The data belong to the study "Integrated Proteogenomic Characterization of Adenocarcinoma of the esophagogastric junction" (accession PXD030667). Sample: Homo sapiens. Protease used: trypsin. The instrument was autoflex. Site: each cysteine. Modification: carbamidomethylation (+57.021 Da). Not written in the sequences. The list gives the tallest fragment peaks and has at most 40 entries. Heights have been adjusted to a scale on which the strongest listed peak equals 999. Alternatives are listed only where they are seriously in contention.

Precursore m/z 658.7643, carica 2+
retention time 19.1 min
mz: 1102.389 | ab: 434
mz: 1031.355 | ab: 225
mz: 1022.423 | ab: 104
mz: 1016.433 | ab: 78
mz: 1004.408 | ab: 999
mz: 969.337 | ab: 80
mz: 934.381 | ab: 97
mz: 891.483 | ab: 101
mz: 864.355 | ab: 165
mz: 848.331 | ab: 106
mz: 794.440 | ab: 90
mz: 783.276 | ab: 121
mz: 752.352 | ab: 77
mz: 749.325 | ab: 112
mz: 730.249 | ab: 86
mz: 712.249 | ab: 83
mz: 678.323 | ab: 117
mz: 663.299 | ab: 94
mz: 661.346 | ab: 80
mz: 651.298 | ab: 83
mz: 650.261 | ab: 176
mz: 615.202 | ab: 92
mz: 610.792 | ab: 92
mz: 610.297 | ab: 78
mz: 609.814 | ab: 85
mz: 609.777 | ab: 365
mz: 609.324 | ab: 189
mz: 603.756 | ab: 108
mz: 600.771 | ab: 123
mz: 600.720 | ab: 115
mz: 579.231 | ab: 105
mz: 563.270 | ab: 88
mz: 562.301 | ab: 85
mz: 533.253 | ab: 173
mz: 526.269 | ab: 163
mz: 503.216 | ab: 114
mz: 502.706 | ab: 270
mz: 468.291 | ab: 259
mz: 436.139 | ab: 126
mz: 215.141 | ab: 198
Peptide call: TIAS[Phospho]DSEEEAGK [90%]
Calculated mass: 1315.5181 Da
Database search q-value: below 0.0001
Protein's organism: Homo sapiens
Measured neutral mass: 1315.514 Da
Residues the ladder does not order: T1-I2, S6-E7, E8-K12
Explained peaks:
| m/z | ion |
|---|---|
| 215.141 | b2 |
| 502.706 | y10-H3PO4^2 |
| 533.253 | y5 |
| 609.777 | precursor-H3PO4^2 |
| 650.261 | precursor-NH3^2 |
| 749.325 | y7 |
| 864.355 | y8 |
| 1004.408 | y10-H3PO4 |
| 1031.355 | y9 |
| 1102.389 | y10 |